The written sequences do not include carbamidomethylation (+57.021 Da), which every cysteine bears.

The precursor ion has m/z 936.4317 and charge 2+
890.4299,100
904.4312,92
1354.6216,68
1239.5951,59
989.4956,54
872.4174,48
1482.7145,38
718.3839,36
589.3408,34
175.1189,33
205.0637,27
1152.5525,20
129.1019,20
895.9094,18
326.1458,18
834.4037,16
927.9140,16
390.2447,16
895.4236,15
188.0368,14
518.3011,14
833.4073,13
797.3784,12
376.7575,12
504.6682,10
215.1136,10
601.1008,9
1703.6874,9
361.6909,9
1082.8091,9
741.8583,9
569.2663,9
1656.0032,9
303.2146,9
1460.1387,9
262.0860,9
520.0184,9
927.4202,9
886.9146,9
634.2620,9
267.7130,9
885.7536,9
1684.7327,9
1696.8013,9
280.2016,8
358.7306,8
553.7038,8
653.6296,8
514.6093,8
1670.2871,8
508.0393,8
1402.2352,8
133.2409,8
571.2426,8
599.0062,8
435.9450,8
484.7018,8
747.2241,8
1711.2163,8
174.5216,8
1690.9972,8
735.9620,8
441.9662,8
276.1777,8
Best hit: GM[+15.9949]GQKDSYVGDEAQSKR (0.99)
Modifications: oxidation on M2 | Molecular formula: C75H122N24O30S | Calculated mass: 1870.8479 Da | Explained intensity: 67% | Residues the ladder does not order: G1-M2
Assigned peaks: y1 175.1189 | y2 303.2146 | y3 390.2447 | y4 518.3011 | y5 589.3408 | y6 718.3839 | y7 833.4073 | y8 890.4299 | y9 989.4956 | y10 1152.5525 | y11 1239.5951 | y12 1354.6216 | y13 1482.7145 | y13^2+ 741.8583 | y15^2+ 834.4037 | b2 205.0637 | b3 262.0860 | y8-H2O 872.4174 | y14-NH3^2+ 797.3784 | b4-CH4SO 326.1458 | b6-CH4SO 569.2663 | precursor-CH4SO^2+ 904.4312 | precursor-H2O^2+ 927.4202 | precursor-NH3^2+ 927.9140

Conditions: The sample analysed here came from Homo sapiens. Sample details: clinical group: histologically normal; time: fetal; material: testis; extract: basic reversed-phase peptide fractionation; method: basic reversed-phase fractionation, LTQ Orbitrap Elite; fraction: 23. Fragmented by HCD.